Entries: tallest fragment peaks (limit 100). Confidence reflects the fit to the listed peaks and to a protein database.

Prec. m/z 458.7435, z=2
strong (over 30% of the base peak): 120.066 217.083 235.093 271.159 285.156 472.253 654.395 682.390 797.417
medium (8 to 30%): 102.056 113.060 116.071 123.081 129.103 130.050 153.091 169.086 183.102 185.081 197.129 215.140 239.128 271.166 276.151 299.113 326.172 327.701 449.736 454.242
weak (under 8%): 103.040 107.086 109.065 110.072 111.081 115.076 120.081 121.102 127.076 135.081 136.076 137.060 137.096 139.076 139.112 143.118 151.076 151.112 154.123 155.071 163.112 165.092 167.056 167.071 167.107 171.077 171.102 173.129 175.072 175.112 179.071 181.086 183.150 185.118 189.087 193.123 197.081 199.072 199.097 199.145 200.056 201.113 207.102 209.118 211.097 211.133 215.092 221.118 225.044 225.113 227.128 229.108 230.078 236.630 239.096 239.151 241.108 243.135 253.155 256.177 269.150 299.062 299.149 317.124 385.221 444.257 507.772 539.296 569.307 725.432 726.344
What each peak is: 120.066 is y1 +T, 235.093 is y2 +D, 256.177 is b2 +VR, 385.221 is b3 +E, 472.253 is b4 +S, 236.630 is b4^2, 569.307 is b5 +P, 285.156 is b5^2, 682.390 is b6 +I, 797.417 is b7 +D, 102.056 is y1-H2O, 217.083 is y2-H2O, 239.151 is b2-NH3, 454.242 is b4-H2O, 276.151 is b5-H2O^2, 444.257 is a4, 654.395 is a6, 449.736 is precursor-H2O^2, 326.172 is internal PID
Peptide: VRESPIDT
Probability: 99%
Also possible: -
Modifications: none | Monoisotopic mass: 915.4662 Da | Matched intensity: 53% | Backbone bonds with an ion: 6 of 7 | Protein's organism: Mus musculus | Precursor neutral mass: 915.472 Da

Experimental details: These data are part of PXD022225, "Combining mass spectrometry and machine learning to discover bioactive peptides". Source organism: Mus musculus. Recorded for this sample: material: brain; strain: C57BL/KS; genotype: Lepr db/+; health: lean control; time: age 15 weeks. The peptides under study were measured in the absence of a protease digestion step. Acquired with HCD fragmentation.